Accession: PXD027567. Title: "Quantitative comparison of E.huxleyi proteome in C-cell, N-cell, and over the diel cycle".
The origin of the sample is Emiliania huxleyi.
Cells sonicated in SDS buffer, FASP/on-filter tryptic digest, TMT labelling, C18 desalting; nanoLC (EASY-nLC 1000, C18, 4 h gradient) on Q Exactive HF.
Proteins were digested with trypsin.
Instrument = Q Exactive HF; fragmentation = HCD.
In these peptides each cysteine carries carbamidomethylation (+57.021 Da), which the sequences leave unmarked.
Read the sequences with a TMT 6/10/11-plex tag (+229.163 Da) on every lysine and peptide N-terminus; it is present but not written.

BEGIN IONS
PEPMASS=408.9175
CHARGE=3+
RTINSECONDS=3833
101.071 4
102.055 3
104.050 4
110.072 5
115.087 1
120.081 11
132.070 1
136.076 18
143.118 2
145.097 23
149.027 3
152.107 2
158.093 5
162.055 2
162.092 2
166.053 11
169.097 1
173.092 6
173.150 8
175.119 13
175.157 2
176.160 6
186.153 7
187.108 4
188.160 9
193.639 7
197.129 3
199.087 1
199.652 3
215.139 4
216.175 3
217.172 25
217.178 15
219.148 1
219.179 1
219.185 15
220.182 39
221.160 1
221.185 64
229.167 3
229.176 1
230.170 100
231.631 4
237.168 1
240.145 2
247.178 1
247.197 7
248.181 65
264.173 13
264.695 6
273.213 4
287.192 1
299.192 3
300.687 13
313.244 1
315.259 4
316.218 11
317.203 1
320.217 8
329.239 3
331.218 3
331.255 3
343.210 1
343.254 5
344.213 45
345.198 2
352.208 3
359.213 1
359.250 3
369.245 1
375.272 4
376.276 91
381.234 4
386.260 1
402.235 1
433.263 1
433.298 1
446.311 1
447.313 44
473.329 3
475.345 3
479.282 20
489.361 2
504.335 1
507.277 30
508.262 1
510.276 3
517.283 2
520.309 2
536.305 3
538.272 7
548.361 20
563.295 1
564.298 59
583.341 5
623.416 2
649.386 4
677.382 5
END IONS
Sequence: NYGITAK, 0.98
Modified residues: only the fixed ones; Calculated mass: 1223.7280 Da; Precursor error: +2.2 ppm; Explained intensity: 46%; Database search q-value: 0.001; Observed mass: 1223.731 Da; Stretches of unproven order: none
Peak labels: 230.170 -> intact tag, 376.276 -> y1, 564.298 -> b3, 344.213 -> b1, 447.313 -> y2, 507.277 -> b2, 548.361 -> y3, 479.282 -> a2, 136.076 -> imm(Y), 316.218 -> a1, 677.382 -> b4, 649.386 -> a4, 536.305 -> a3, 359.250 -> y1-NH3